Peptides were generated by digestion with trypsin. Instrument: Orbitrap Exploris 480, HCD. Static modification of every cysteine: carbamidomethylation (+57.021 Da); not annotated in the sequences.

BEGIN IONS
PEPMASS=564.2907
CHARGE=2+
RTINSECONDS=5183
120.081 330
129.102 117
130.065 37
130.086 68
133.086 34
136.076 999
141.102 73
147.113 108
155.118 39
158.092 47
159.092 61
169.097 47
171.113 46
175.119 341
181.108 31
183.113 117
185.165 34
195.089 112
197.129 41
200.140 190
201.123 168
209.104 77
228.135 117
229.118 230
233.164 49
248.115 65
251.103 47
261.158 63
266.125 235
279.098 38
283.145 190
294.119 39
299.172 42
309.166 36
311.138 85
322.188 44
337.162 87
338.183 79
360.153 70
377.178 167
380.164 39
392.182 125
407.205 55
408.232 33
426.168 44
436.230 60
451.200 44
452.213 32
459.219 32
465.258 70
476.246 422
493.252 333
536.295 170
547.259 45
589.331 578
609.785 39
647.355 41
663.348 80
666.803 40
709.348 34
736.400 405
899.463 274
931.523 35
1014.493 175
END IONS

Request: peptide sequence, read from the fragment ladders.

Precursor m/z 564.2907 at 2+ works out to 1126.567 Da neutral mass.

y series, read from the C-terminus, beginning at water plus a proton (19.018):
y1 175.119: +156.101 = R
y3 377.178: +202.059 = a mass that would fit A + M, or D + S
y4 476.246: +99.068 = V
y5 589.331: +113.085 = L/I
y6 736.400: +147.069 = F
y7 899.463: +163.063 = Y
y8 1014.493: +115.030 = D
Subtract the last y ion from the whole peptide (MH+): 113.08 = L/I

b series read N-terminus first; origin at a proton (1.007):
b2 229.118: +228.111 = a mass that would fit D + L/I, or E + V, or M + P
b3 392.182: +163.064 = Y

From these steps alone: LDYFLV{202.059}R. Leu and Ile weigh the same, so both are written L.

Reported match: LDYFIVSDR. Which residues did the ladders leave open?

Gap 202.059 -> SD (202.059)
Whole peptide: calculated 1126.566 Da, measured 1126.567.

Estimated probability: 99%
Fragment matches:
mz,ion
120.081,imm F
136.076,imm Y
158.092,y1-NH3
175.119,y1
201.123,a2
229.118,b2
233.164,internal FI-CO
251.103,internal DY-CO
261.158,internal FI
279.098,internal DY
283.145,internal YF-CO
311.138,internal YF
360.153,y3-NH3
377.178,y3
392.182,b3
426.168,internal DYF
459.219,y4-NH3
476.246,y4
589.331,y5
736.400,y6
899.463,y7
1014.493,y8